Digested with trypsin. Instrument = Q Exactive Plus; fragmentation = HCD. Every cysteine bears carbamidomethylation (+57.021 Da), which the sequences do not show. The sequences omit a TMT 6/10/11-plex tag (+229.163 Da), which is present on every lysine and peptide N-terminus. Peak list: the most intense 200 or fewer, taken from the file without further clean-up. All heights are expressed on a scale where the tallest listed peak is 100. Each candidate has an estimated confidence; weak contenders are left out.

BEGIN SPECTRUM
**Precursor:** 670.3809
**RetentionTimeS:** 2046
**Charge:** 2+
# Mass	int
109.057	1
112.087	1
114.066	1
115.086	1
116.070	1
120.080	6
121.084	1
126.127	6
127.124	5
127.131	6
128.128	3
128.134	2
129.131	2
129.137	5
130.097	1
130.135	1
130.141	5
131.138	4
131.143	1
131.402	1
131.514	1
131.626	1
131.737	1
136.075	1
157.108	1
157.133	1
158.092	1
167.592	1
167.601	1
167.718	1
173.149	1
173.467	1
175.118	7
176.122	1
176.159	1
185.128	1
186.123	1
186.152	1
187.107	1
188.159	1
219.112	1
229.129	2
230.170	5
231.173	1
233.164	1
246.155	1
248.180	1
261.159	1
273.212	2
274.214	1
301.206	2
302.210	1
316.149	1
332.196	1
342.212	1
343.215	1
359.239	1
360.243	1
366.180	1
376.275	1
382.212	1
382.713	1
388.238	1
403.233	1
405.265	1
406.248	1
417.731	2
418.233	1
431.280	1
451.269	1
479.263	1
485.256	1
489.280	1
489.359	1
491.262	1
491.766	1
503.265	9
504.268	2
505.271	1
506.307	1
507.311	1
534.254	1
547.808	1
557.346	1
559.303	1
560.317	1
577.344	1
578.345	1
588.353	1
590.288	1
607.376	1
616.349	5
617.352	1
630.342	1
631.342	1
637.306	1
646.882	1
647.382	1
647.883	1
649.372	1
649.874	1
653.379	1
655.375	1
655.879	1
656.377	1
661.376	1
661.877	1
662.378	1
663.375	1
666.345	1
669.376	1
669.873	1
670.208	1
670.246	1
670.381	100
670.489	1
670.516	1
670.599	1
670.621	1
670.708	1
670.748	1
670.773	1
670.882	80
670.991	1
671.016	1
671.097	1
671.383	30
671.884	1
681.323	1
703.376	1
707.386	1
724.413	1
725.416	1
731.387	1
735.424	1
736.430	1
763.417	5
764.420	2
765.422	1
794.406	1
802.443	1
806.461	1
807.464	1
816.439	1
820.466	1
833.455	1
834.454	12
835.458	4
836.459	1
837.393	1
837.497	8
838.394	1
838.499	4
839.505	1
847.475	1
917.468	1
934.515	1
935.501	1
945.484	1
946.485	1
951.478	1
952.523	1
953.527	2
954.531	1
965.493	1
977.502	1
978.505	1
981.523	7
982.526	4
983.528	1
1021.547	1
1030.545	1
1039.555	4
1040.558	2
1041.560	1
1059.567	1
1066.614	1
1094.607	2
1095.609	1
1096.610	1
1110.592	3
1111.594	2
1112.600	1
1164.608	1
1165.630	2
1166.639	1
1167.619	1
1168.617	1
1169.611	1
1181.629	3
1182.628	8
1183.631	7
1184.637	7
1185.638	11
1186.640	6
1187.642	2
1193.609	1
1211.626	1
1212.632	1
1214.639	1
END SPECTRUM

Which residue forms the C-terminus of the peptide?
That is arginine (R).

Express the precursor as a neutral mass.
1338.747 Da; that is (m/z − 1.00728) times 2.

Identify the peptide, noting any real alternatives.
ASDLFAFLAR (prob. 99%)

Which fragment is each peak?
112.087,immonium R-17
120.080,immonium F
121.084,immonium F iso1
126.127,reporter
127.124,reporter
127.131,reporter
128.128,reporter
128.134,reporter
129.131,reporter
129.137,reporter
130.135,reporter
130.141,reporter
131.138,reporter
131.143,reporter
157.108,y1-18
157.133,internal-LA-28
158.092,y1-17
175.118,y1
176.122,y1 iso1
185.128,internal-LA
219.112,internal-FA
229.129,y2-17
230.170,tag ion
231.173,tag ion iso1
233.164,internal-LF-28
246.155,y2
261.159,internal-LF
273.212,a1
274.214,a1 iso1
301.206,b1
302.210,b1 iso1
316.149,internal-SDL
332.196,internal-LFA
342.212,y3-17
343.215,y3-17 iso1
359.239,y3
360.243,y3 iso1
366.180,internal-FAF
388.238,b2
403.233,internal-AFLA
479.263,internal-LFAF
485.256,b3-18
489.280,y4-17
503.265,b3
504.268,b3 iso1
505.271,b3 iso2
506.307,y4
507.311,y4 iso1
560.317,y5-17
577.344,y5
578.345,y5 iso1
588.353,a4
616.349,b4
617.352,b4 iso1
661.376,parent-18(2+)
661.877,parent-18(2+) iso1
662.378,parent-18(2+) iso2
670.381,parent(2+)
707.386,y6-17
724.413,y6
725.416,y6 iso1
735.424,a5
736.430,a5 iso1
763.417,b5
764.420,b5 iso1
765.422,b5 iso2
806.461,a6
807.464,a6 iso1
816.439,b6-18
820.466,y7-17
834.454,b6
835.458,b6 iso1
836.459,b6 iso2
837.497,y7
838.499,y7 iso1
839.505,y7 iso2
934.515,y8-18
935.501,y8-17
952.523,y8
953.527,a7
954.531,a7 iso1
981.523,b7
982.526,b7 iso1
983.528,b7 iso2
1021.547,y9-18
1039.555,y9
1040.558,y9 iso1
1041.560,y9 iso2
1066.614,a8
1094.607,b8
1095.609,b8 iso1
1096.610,b8 iso2

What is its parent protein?
Phosphotransferase (CTHT_0014980, G0S1V6, Chaetomium thermophilum), residues 104 to 113.

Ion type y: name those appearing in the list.
y1, y2, y3, y4, y5, y6, y7, y8 and y9.

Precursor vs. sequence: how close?
Since the calculated m/z is 670.3822, the error works out to -2.0 ppm.

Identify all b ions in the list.
b1, b2, b3, b4, b5, b6, b7 and b8.